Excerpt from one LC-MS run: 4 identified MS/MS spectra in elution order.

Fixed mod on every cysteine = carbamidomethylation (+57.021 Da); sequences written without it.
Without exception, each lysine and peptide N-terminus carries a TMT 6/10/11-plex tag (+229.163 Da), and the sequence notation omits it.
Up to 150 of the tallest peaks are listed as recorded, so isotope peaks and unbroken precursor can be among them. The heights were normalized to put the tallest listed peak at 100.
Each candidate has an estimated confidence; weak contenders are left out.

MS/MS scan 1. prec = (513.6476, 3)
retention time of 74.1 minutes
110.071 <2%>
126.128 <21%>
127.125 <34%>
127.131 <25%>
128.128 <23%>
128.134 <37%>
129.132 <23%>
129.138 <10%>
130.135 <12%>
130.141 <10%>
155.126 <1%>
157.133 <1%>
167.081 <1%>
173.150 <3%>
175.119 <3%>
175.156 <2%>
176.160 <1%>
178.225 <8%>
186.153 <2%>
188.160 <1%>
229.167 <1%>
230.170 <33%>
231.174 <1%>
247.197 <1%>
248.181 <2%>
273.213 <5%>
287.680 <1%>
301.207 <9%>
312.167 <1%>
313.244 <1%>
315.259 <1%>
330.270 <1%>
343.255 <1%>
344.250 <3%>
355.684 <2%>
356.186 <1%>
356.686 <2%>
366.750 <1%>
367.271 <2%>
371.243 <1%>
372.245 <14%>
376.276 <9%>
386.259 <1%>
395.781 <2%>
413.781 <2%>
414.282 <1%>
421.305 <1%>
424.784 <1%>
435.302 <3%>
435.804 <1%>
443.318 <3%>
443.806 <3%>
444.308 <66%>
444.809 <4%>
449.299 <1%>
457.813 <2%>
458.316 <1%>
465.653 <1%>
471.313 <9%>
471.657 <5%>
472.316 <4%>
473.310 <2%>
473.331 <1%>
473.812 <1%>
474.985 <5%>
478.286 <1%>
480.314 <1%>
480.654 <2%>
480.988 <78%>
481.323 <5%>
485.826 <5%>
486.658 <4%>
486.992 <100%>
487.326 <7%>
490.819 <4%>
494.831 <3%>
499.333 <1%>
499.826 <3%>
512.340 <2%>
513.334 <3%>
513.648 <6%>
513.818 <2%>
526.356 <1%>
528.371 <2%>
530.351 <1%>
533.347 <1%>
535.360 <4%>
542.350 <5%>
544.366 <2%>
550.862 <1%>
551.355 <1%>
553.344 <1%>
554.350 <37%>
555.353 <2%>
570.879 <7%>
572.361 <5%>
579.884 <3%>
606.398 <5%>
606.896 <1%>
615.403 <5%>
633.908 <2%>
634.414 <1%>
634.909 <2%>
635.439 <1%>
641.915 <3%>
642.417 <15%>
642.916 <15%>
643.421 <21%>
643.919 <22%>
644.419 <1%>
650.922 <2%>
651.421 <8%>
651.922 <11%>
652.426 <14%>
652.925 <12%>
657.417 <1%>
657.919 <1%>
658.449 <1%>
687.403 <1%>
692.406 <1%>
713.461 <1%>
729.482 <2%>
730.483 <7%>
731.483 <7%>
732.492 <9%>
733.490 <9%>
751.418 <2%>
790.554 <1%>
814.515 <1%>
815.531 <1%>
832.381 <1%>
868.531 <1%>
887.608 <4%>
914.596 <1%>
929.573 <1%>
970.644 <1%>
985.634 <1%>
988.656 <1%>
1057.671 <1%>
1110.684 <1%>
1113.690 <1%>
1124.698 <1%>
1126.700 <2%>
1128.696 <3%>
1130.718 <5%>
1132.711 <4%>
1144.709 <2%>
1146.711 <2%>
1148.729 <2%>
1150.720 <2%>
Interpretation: AAVT(ph)PGKK - near certain
PTMs: phosphorylation on T4; Elemental formula: C58[13C]12H123N13[15N]3O19P; Monoisotopic mass: 1537.9202 Da; Share of listed intensity explained: 54%; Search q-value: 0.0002
Interpreted peaks: 126.128 = reporter, 127.125 = reporter, 127.131 = reporter, 128.128 = reporter, 128.134 = reporter, 129.132 = reporter, 129.138 = reporter, 130.135 = reporter, 130.141 = reporter, 230.170 = tag ion, 231.174 = tag ion iso1, 273.213 = a1, 301.207 = b1, 344.250 = a2, 367.271 = y2^2, 372.245 = b2, 376.276 = y1, 395.781 = y3^2, 443.318 = a3, 444.308 = y4^2, 444.809 = y4^2 iso1, 471.313 = b3, 472.316 = b3 iso1, 480.988 = precursor-H3PO4^3, 481.323 = precursor-H3PO4^3 iso1, 485.826 = y5-H3PO4^2, 512.340 = internal PGK, 513.648 = precursor^3, 533.347 = b7-H3PO4^2, 535.360 = y6-H3PO4^2, 554.350 = b4-H3PO4, 555.353 = b4-H3PO4 iso1, 570.879 = y7-H3PO4^2, 790.554 = y3, 887.608 = y4, 970.644 = y5-H3PO4

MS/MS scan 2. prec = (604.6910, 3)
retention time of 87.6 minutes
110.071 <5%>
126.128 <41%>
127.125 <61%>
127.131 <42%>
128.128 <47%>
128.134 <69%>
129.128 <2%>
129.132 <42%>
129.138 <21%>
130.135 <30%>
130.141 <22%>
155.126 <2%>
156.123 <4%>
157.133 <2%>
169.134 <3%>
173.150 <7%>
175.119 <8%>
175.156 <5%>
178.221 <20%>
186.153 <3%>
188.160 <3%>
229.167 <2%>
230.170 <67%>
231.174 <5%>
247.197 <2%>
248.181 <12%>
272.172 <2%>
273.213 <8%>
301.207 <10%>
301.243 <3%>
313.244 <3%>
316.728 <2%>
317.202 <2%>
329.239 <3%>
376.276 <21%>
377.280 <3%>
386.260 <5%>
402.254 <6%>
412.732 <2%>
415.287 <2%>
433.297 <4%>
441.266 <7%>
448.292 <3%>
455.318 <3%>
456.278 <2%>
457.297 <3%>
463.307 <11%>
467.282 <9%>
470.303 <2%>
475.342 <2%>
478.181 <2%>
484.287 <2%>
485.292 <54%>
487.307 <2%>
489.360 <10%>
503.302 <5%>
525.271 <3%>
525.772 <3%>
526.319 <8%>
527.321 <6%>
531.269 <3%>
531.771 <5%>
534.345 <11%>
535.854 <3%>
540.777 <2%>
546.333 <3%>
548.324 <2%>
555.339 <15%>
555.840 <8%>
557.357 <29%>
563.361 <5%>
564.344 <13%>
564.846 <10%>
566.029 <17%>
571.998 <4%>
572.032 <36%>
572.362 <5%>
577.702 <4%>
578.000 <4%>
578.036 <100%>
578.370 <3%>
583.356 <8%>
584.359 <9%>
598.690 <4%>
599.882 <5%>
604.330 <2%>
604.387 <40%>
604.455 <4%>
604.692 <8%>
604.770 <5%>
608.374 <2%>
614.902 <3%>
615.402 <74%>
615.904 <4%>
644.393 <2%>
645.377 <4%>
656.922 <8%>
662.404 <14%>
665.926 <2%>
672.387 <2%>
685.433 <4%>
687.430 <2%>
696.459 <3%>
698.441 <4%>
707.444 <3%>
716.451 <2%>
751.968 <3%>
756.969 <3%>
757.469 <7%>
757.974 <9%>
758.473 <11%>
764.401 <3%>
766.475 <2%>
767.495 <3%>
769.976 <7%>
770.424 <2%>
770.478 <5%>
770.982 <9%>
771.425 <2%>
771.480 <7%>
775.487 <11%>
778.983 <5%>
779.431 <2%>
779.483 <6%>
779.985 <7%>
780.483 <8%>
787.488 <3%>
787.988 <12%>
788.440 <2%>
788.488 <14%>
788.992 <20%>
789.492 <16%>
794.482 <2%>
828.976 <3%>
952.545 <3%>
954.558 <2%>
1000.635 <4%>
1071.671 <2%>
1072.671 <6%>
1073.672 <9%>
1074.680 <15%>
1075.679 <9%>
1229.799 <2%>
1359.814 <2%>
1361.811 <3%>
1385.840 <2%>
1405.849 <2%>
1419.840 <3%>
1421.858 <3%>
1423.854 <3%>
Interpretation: ATT(ph)PKIQASK - near certain
PTMs: phosphorylation on T3; Elemental formula: C69[13C]12H142N16[15N]3O24P; Monoisotopic mass: 1811.0526 Da; Share of listed intensity explained: 51%
Interpreted peaks: 126.128 = reporter, 127.125 = reporter, 127.131 = reporter, 128.128 = reporter, 128.134 = reporter, 129.128 = reporter, 129.132 = reporter, 129.138 = reporter, 130.135 = reporter, 130.141 = reporter, 230.170 = tag ion, 231.174 = tag ion iso1, 273.213 = a1, 301.207 = b1, 376.276 = y1, 377.280 = y1 iso1, 402.254 = b2, 463.307 = y2, 470.303 = b5-H3PO4^2, 485.292 = b3-H3PO4, 534.345 = y3, 572.032 = precursor-H3PO4^3, 572.362 = precursor-H3PO4^3 iso1, 598.690 = precursor-H2O^3, 604.692 = precursor^3, 615.402 = y7^2, 615.904 = y7^2 iso1, 644.393 = y4-H2O, 645.377 = y4-NH3, 656.922 = y8-H3PO4^2, 662.404 = y4, 696.459 = internal PKIQ, 707.444 = y9-H3PO4^2, 757.469 = y5-H2O, 767.495 = internal PKIQA, 775.487 = y5, 1229.799 = y7

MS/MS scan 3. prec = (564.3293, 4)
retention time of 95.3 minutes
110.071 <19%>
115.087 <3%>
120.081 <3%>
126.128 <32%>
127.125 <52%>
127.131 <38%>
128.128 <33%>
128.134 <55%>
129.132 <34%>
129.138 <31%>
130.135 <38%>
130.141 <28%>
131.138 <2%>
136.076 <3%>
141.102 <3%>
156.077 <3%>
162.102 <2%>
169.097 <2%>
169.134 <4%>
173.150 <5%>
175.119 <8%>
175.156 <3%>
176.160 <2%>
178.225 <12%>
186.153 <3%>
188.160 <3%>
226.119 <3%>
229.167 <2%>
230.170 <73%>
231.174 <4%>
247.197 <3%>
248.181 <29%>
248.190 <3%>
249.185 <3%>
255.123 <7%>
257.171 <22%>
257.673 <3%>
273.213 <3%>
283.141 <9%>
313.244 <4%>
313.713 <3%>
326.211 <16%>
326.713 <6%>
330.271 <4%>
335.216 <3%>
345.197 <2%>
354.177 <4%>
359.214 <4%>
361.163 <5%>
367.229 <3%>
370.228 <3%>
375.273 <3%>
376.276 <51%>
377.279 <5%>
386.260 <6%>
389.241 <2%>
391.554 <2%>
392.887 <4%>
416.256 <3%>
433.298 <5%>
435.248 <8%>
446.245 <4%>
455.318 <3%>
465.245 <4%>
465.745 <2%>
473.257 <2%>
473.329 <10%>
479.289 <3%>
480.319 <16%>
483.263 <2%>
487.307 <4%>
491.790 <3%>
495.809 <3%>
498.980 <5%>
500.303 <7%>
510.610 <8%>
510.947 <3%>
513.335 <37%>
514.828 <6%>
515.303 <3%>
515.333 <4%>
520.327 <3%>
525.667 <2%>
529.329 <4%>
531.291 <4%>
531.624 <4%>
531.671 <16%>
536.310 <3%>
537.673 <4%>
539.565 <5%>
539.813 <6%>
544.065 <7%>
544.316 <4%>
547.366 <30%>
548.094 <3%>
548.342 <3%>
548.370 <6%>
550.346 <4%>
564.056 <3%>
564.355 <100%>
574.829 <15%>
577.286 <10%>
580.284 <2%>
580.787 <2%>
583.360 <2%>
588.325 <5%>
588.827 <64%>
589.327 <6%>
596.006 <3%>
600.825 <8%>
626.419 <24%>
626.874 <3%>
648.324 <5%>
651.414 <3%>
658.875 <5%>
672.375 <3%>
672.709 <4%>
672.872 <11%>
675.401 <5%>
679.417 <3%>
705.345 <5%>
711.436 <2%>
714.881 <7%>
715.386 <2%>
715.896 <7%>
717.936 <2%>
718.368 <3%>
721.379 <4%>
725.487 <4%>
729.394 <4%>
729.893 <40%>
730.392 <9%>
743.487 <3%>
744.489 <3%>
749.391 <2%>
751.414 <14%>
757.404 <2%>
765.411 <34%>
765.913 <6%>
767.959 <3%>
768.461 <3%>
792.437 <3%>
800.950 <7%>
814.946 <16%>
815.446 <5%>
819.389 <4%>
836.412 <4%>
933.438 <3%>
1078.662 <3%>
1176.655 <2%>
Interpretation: ESMAGNKPANAVLHK - near certain
PTMs: only the fixed ones; Elemental formula: C90[13C]12H171N24[15N]3O27S; Monoisotopic mass: 2253.2872 Da; Share of listed intensity explained: 58%; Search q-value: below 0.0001
Interpreted peaks: 110.071 = H immonium, 126.128 = reporter, 127.125 = reporter, 127.131 = reporter, 128.128 = reporter, 128.134 = reporter, 129.132 = reporter, 129.138 = reporter, 130.135 = reporter, 130.141 = reporter, 131.138 = reporter, 141.102 = internal PA-CO, 169.097 = internal PA, 230.170 = tag ion, 231.174 = tag ion iso1, 257.171 = y2^2, 257.673 = y2^2 iso1, 283.141 = internal PAN, 313.713 = y3^2, 354.177 = internal PANA, 359.214 = b1, 376.276 = y1, 377.279 = y1 iso1, 446.245 = b2, 455.318 = internal KP, 513.335 = y2, 529.329 = internal GNK, 577.286 = b3, 588.827 = b7^2, 589.327 = b7^2 iso1, 626.419 = y3, 648.324 = b4, 672.872 = b9^2, 705.345 = b5, 721.379 = b10-NH3^2, 725.487 = y4, 729.893 = b10^2, 730.392 = b10^2 iso1, 765.411 = b11^2, 765.913 = b11^2 iso1, 814.946 = b12^2, 815.446 = b12^2 iso1, 819.389 = b6, 1078.662 = y8, 1176.655 = b7

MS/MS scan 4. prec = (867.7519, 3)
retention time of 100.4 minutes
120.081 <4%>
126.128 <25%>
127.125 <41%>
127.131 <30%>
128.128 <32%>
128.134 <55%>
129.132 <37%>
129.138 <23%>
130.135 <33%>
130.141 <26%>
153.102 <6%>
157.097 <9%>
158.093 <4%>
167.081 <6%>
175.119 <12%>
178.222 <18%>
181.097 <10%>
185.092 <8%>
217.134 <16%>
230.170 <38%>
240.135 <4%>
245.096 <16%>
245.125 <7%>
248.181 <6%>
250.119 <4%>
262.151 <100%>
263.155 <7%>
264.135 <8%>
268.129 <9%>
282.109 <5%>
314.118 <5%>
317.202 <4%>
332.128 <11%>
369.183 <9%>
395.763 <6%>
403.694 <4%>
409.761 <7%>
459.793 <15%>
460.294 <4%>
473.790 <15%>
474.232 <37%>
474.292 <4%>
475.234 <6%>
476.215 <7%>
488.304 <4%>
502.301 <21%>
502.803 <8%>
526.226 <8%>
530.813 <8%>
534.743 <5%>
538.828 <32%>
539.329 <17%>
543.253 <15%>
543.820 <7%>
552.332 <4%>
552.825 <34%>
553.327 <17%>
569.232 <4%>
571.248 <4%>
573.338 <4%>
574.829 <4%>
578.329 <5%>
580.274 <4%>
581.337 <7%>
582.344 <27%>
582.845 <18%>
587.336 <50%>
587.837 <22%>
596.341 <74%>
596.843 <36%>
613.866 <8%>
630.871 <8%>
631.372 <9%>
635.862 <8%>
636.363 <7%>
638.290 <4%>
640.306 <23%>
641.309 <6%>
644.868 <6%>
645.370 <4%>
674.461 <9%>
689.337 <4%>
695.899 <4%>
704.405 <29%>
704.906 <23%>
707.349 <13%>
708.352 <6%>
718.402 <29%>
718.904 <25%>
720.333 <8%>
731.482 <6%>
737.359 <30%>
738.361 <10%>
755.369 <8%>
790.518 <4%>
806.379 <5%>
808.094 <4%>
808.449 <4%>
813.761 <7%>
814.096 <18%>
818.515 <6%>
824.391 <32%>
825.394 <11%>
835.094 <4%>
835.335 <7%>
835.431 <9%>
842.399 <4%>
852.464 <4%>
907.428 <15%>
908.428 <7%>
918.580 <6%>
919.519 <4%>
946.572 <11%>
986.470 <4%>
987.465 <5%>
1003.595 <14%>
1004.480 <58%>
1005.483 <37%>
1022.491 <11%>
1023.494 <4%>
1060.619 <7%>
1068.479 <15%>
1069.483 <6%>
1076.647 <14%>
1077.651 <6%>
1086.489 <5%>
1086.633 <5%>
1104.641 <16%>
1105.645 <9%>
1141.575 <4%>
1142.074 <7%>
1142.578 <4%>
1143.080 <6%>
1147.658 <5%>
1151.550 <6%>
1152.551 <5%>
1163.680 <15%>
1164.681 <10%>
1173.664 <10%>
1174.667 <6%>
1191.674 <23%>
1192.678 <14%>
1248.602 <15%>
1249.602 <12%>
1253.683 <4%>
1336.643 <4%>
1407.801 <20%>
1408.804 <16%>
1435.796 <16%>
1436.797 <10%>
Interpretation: SKGSQGTSPFPM(ox)SPPS(ph)PDSR - near certain
PTMs: oxidation on M12 and phosphorylation on S16; Elemental formula: C102[13C]8H176N27[15N]2O39PS; Monoisotopic mass: 2600.2348 Da; Share of listed intensity explained: 67%
Interpreted peaks: 120.081 = F immonium, 126.128 = reporter, 127.125 = reporter, 127.131 = reporter, 128.128 = reporter, 128.134 = reporter, 129.132 = reporter, 129.138 = reporter, 130.135 = reporter, 130.141 = reporter, 157.097 = internal SP-CO, 158.093 = y1-NH3, 167.081 = internal SP-H2O, 175.119 = y1, 185.092 = internal SP, 230.170 = tag ion, 245.096 = internal PM(ox), 245.125 = y2-NH3, 262.151 = y2, 263.155 = y2 iso1, 314.118 = internal PM(ox)S-H2O, 317.202 = b1, 332.128 = internal PM(ox)S, 369.183 = y7-H3PO4^2, 409.761 = b4^2, 473.790 = b5^2, 474.232 = y4, 474.292 = b5^2 iso1, 475.234 = y4 iso1, 502.301 = b6^2, 502.803 = b6^2 iso1, 534.743 = y10-H3PO4^2, 543.253 = y5-H3PO4, 543.820 = b7-H2O^2, 552.825 = b7^2, 553.327 = b7^2 iso1, 587.336 = b8-H2O^2, 587.837 = b8-H2O^2 iso1, 596.341 = b8^2, 596.843 = b8^2 iso1, 635.862 = b9-H2O^2, 636.363 = b9-H2O^2 iso1, 640.306 = y6-H3PO4, 641.309 = y6-H3PO4 iso1, 644.868 = b9^2, 645.370 = b9^2 iso1, 674.461 = b2, 718.402 = b10^2, 718.904 = b10^2 iso1, 731.482 = b3, 737.359 = y7-H3PO4, 738.361 = y7-H3PO4 iso1, 790.518 = a4, 818.515 = b4, 824.391 = y8-H3PO4, 825.394 = y8-H3PO4 iso1, 835.094 = precursor-H3PO4^3, 835.335 = y7, 835.431 = precursor-H3PO4^3 iso1, 918.580 = a5, 946.572 = b5, 1003.595 = b6, 1068.479 = y10-H3PO4, 1069.483 = y10-H3PO4 iso1, 1076.647 = a7, 1077.651 = a7 iso1, 1086.633 = b7-H2O, 1104.641 = b7, 1105.645 = b7 iso1, 1163.680 = a8, 1164.681 = a8 iso1, 1173.664 = b8-H2O, 1174.667 = b8-H2O iso1, 1191.674 = b8, 1192.678 = b8 iso1, 1407.801 = a10, 1408.804 = a10 iso1, 1435.796 = b10, 1436.797 = b10 iso1

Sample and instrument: The sample was obtained from Mus musculus. Lysis, trypsin digestion, TMT labelling, pooling, Fe-NTA phosphopeptide enrichment; nanoLC C18 180 min gradient on Orbitrap Fusion Lumos, DDA with HCD MS2 in Orbitrap. Sample details: strain: mouse embryonic fibroblasts; material: cells; medium: 25 mM glucose medium; extract: Fe-NTA phosphopeptide enrichment; mixed genotypes: IRE1 knockout and IRE1 knockout with IRE1-HA re-expression. The sample was digested using trypsin. Run on Orbitrap Fusion Lumos, fragmented with HCD.